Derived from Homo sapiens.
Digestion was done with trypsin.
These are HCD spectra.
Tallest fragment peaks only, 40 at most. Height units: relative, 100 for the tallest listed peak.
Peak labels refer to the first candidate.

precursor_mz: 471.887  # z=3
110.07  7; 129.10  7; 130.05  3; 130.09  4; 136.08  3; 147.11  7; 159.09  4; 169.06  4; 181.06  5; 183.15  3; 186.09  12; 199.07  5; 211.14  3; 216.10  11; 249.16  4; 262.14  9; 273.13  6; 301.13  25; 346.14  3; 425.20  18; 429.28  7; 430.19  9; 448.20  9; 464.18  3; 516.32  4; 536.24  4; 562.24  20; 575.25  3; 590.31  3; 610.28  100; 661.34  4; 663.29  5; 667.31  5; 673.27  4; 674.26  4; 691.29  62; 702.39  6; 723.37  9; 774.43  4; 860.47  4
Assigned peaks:
147.11 → y_1
262.14 → y_2
425.20 → y_3
610.28 → y_5
723.37 → y_6
301.13 → b_2
448.20 → b_3
562.24 → b_4
691.29 → b_5
129.10 → y_1-H2O
130.09 → y_1-NH3
536.24 → y_4-NH3
430.19 → b_3-H2O
673.27 → b_5-H2O
674.26 → b_5-NH3
273.13 → a_2
663.29 → a_5
186.09 → internal GQ
464.18 → internal GQYD
110.07 → H immonium
136.08 → Y immonium
Call: HYFNEIGQYDK (confidence 0.99)
Monoisotopic mass: 1412.6361 Da
Protein: Inactive polypeptide N-acetylgalactosaminyltransferase-like protein 5 (GALNTL5, Q7Z4T8)
Taxon: Homo sapiens
Precursor neutral mass: 1412.639 Da